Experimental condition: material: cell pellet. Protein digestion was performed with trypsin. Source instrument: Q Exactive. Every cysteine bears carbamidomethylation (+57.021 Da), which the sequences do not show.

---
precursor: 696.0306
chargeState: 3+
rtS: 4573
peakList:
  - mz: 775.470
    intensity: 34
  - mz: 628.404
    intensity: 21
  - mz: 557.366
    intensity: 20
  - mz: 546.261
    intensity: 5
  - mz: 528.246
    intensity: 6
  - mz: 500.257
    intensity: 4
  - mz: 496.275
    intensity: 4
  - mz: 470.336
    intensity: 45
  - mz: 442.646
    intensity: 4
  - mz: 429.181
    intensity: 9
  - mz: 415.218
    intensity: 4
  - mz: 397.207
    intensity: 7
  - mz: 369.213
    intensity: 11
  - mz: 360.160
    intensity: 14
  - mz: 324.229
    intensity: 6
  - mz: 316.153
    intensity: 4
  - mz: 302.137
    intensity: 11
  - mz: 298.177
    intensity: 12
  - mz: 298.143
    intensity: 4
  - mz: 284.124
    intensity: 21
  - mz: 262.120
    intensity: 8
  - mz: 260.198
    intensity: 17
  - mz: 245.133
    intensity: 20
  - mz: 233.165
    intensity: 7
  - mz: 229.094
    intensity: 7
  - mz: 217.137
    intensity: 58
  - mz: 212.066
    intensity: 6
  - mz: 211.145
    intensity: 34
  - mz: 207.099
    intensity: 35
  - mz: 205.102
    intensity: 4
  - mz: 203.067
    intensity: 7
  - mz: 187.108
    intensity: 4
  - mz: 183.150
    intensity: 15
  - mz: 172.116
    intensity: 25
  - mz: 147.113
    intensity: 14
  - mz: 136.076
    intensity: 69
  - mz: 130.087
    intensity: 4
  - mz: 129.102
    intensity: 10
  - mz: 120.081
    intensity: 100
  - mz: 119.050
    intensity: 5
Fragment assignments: 147.113 (y1) | 260.198 (y2) | 470.336 (y4) | 557.366 (y5) | 628.404 (y6) | 775.470 (y7) | 245.133 (b2) | 360.160 (b3) | 546.261 (b5) | 129.102 (y1-H2O) | 130.087 (y1-NH3) | 429.181 (b4-H2O) | 528.246 (b5-H2O) | 217.137 (a2) | 183.150 (PL-CO internal) | 187.108 (SV internal) | 203.067 (DS internal) | 211.145 (PL internal) | 229.094 (NN internal) | 262.120 (FN internal) | 284.124 (DSV-H2O internal) | 298.143 (LDS-H2O internal) | 298.177 (SPL internal) | 302.137 (DSV internal) | 316.153 (LDS internal) | 324.229 (PLI internal) | 369.213 (ASPL internal) | 415.218 (LDSV internal) | 120.081 (F immonium) | 136.076 (Y immonium)
Peptide: MLDSVIFNNNYFASPLIK
Reliability: 99%
PTMs: none
Molecular formula: C97H148N22O27S
Precursor error: +4.5 ppm
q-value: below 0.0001